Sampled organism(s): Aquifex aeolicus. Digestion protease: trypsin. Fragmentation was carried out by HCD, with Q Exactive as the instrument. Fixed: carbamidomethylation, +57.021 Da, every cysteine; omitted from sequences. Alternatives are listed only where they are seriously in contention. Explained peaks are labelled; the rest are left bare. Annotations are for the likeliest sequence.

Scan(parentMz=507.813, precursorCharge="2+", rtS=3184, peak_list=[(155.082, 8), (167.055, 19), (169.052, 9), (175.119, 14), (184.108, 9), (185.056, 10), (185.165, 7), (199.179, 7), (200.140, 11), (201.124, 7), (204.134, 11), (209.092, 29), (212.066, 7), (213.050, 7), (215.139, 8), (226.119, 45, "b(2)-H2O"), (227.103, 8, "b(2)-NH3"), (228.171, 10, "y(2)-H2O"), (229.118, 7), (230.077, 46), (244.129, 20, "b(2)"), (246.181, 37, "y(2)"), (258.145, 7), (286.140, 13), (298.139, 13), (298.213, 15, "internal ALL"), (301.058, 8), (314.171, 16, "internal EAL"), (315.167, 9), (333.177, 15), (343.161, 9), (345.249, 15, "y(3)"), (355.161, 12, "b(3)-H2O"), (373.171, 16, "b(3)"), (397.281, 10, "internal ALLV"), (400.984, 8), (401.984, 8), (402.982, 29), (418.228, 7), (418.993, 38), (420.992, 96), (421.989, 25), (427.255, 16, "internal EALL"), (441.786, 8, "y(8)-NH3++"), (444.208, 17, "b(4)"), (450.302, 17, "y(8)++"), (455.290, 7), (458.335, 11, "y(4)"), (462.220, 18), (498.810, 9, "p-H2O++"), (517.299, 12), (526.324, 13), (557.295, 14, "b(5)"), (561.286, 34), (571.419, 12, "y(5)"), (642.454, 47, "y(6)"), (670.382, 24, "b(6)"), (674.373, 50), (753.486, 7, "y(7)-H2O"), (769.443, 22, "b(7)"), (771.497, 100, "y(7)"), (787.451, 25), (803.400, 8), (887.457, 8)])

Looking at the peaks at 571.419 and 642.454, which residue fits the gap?
The step is 71.035; alanine (A) has residue mass 71.037 and matches it.

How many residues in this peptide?
It has 9 residues.

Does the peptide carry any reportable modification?
No, there is none to report.

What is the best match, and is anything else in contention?
DKEALLVVK (prob. 99%)
Probable second peptide in the scan: DNILVEGEK/2 at m/z 508.77, with 230.077 is b(2); 333.177 is y(3); 343.161 is b(3); 462.220 is y(4); 561.286 is y(5); 674.373 is y(6); 787.451 is y(7)